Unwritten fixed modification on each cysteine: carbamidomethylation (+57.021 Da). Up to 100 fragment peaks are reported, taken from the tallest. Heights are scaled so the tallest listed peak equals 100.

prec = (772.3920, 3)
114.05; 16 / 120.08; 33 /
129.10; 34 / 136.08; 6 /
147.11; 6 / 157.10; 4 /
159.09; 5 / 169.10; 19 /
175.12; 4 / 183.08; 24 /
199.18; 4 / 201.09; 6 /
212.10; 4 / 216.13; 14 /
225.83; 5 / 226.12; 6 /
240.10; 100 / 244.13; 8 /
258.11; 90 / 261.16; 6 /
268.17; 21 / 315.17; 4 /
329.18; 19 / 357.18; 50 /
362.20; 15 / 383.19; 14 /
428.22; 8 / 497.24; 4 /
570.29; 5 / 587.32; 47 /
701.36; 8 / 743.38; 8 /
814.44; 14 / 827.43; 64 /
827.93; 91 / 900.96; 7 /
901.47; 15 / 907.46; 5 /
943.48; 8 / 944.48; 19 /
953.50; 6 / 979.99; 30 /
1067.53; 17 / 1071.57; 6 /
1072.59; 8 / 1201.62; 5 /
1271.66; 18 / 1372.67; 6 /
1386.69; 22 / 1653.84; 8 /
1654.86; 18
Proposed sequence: [Acetyl]-ASGVASFPAVDAEKELNPQTNK (0.99)
Modified residues: acetylation on the N-terminus
Error: +4.3 ppm
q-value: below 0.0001
Protein match: Transmembrane protein (LOC101251713, A0A3Q7HXP0)
Species: Solanum lycopersicum
Order not shown by the fragments: P8-A9, A12-E13, P18-Q19
Ions assigned: b(1) at 114.05, imm F at 120.08, y(1)-H2O at 129.10, y(1) at 147.11, internal GV at 157.10, internal PA at 169.10, b(2)-H2O at 183.08, b(2) at 201.09, internal NP at 212.10, internal PQ at 226.12, b(3)-H2O at 240.10, y(2)-NH3 at 244.13, b(3) at 258.11, y(2) at 261.16, internal PAV at 268.17, internal SGVA at 315.17, a(4) at 329.18, b(4) at 357.18, y(3) at 362.20, internal PAVD at 383.19, b(5) at 428.22, b(6)-H2O at 497.24, y(5)-NH3 at 570.29, y(5) at 587.32, y(6) at 701.36, y(13)(2+) at 743.38, y(7) at 814.44, y(15)(2+) at 827.43, y(15)(2+) 13C at 827.93, y(16)(2+) at 900.96, y(8) at 943.48, y(17)(2+) at 944.48, y(18)(2+) at 979.99, y(9) at 1071.57, y(11) at 1271.66, b(14) at 1372.67, y(12) at 1386.69, y(15) at 1653.84

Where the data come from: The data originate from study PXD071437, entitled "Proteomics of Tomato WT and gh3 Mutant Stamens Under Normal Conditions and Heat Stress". Organism(s): Solanum lycopersicum. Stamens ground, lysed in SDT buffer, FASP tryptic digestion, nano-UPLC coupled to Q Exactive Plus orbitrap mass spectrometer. Conditions of this sample: strain: Micro-Tom; material: stamens from 10 mm floral buds. Protease used: trypsin.